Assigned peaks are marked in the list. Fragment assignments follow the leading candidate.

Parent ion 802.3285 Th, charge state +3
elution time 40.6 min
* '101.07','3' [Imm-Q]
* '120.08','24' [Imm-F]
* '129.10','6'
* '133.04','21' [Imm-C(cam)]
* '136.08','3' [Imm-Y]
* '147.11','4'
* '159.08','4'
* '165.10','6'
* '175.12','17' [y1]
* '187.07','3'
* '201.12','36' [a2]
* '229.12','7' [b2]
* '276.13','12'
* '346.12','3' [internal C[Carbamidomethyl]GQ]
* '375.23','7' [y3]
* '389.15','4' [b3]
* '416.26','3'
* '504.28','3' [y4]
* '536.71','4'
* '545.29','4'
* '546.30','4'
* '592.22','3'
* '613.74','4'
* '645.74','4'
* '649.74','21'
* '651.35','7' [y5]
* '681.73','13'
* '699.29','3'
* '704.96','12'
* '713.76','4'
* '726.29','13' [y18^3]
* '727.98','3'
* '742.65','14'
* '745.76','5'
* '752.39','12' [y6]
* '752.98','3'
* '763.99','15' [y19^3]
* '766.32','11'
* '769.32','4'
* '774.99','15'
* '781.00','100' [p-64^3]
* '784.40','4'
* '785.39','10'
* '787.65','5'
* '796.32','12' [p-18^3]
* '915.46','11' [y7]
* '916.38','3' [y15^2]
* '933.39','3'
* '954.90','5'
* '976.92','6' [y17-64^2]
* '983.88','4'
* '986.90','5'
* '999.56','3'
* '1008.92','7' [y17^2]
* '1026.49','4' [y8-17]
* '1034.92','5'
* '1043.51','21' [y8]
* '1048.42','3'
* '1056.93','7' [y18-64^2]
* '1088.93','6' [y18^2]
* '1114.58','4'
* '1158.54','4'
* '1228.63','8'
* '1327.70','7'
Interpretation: DLC[Carbamidomethyl]GQSTTQAM[Oxidation]DQYTFELSR with a calcium ion in place of two protons (+37.947 Da) (unlocalised)
P(correct): 90%
From protein: Vitamin D-binding protein (Gc, P21614)
Location: 333-352
Taxon: Mus musculus

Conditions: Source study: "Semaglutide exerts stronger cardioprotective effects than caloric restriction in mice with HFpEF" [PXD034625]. The sample was obtained from Mus musculus. The sample: material: blood plasma. Digest: trypsin. Fragmentation mode: HCD.